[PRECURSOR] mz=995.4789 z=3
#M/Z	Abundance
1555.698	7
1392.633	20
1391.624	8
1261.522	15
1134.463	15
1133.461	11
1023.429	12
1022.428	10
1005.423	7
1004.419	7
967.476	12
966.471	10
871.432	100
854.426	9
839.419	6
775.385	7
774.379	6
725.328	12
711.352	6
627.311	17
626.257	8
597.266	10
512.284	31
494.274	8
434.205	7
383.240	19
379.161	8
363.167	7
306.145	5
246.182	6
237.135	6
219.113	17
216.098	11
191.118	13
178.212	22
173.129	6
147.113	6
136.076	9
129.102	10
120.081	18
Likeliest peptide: none found
Precursor neutral mass: 2983.415 Da

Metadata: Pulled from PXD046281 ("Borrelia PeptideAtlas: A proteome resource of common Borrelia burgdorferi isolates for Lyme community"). The analysed material came from Borreliella burgdorferi. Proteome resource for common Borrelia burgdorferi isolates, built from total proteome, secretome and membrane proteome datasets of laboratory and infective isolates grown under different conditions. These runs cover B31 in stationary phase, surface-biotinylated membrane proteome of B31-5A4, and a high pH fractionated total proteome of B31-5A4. Conditions of this sample: run type: fraction series; strain: B31-5A4; extract: total proteome, high pH reversed-phase fractionation; fraction: fraction 11.